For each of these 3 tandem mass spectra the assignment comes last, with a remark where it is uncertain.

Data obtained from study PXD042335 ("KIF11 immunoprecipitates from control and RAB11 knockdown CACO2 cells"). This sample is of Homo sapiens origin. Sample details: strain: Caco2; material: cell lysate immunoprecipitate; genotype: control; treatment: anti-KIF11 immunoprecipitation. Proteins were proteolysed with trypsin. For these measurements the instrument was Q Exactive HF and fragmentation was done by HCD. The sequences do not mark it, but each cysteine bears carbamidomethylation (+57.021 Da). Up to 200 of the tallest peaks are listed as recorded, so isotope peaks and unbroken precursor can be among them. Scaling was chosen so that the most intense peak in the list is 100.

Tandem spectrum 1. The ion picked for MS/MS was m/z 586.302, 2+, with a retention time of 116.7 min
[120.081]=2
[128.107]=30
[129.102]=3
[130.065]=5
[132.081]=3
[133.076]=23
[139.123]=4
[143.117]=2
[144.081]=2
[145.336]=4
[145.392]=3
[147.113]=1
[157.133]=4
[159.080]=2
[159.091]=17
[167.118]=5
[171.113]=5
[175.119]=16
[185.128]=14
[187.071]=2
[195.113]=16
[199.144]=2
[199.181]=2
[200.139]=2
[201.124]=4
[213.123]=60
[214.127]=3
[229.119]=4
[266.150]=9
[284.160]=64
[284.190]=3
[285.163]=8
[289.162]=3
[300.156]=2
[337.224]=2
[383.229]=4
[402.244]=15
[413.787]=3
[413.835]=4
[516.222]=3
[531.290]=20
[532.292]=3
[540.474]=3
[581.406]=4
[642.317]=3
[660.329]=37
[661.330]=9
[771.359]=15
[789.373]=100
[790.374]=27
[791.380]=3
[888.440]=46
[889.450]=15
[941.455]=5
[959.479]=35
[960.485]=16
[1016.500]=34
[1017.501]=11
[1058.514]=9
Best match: [Acetyl]-IGAVEEELNR - 0.85
Calculated mass: 1170.5881 Da | Bonds covered: 9 of 9 | Source protein: Kinesin-like protein KIF11 (KIF11, P52732) | Observed mass: 1170.589 Da
Annotation:
128.107 → a1
143.117 → internal-AV-CO
171.113 → internal-AV
175.119 → y1
185.128 → a2
195.113 → b2-H2O
201.124 → internal-VE-CO
213.123 → b2
214.127 → b2 isotope
229.119 → internal-VE
266.150 → b3-H2O
284.160 → b3
285.163 → b3 isotope
289.162 → y2
300.156 → internal-AVE
383.229 → b4
402.244 → y3
531.290 → y4
532.292 → y4 isotope
642.317 → y5-H2O
660.329 → y5
661.330 → y5 isotope
771.359 → y6-H2O
789.373 → y6
790.374 → y6 isotope
791.380 → y6 2nd isotope
888.440 → y7
889.450 → y7 isotope
959.479 → y8
960.485 → y8 isotope
1016.500 → y9
1017.501 → y9 isotope

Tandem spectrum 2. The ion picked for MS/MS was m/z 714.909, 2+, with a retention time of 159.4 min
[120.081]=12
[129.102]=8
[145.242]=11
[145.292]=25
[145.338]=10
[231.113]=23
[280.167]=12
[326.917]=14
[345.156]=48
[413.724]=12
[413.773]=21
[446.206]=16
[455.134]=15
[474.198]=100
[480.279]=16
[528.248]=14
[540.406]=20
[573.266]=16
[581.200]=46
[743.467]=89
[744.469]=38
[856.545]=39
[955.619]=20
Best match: [Delta:H(2)C(2)]-FGNEVIPVTVTVK - 0.40
Observed mass: 1427.803 Da
Annotation:
120.081 → imm F
129.102 → y1-H2O
231.113 → b2
345.156 → b3
446.206 → a4
474.198 → b4
573.266 → b5
743.467 → y7
744.469 → y7 isotope
856.545 → y8
955.619 → y9

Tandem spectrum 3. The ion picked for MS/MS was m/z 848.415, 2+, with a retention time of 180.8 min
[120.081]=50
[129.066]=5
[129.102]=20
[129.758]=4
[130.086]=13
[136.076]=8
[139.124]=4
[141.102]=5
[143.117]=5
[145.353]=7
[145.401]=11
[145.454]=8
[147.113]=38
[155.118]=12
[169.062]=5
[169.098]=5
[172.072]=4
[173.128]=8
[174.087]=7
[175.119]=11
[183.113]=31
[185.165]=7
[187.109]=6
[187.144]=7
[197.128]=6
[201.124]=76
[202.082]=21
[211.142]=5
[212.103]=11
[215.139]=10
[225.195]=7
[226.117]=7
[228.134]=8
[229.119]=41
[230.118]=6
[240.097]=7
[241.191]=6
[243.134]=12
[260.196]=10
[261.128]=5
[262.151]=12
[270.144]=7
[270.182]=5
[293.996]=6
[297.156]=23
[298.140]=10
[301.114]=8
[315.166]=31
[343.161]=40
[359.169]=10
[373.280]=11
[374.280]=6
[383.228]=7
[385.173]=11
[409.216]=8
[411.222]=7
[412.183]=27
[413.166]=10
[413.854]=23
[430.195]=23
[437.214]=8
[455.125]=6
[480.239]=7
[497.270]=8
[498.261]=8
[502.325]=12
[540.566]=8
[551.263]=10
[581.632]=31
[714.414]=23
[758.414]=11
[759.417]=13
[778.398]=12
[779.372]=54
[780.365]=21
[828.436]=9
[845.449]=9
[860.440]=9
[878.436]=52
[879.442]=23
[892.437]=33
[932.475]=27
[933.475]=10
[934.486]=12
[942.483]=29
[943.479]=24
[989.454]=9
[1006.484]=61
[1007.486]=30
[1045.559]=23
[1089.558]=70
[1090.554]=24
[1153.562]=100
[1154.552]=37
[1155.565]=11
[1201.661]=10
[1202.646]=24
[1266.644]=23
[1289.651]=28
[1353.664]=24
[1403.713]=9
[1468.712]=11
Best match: N[Deamidated]LNSLFNNM[Oxidation]EELIK - 0.85; NLN[Deamidated]SLFNNM[Oxidation]EELIK - 0.15
These differ only in where the modification sits.
Calculated mass: 1694.8185 Da | Bonds covered: 11 of 13 | Source protein: Kinesin-like protein KIF11 (KIF11, P52732) | Observed mass: 1694.815 Da
Annotation under the best match:
120.081 → imm F
129.102 → y1-H2O
130.086 → y1-NH3
147.113 → y1
174.087 → internal-NS-CO
201.124 → a2
202.082 → internal-NS
215.139 → internal-EL-CO
228.134 → internal-LN
229.119 → b2
243.134 → internal-EL
260.196 → y2
315.166 → a3
343.161 → b3
373.280 → y3
412.183 → b4-H2O
413.166 → b4-NH3
430.195 → b4
502.325 → y4
778.398 → y6
892.437 → y7
942.483 → y8-CH4SO
943.479 → y8-CH4SO isotope
989.454 → y8-NH3
1006.484 → y8
1007.486 → y8 isotope
1089.558 → y9-CH4SO
1090.554 → y9-CH4SO isotope
1153.562 → y9
1202.646 → y10-CH4SO
1266.644 → y10
1353.664 → y11
1403.713 → y12-CH4SO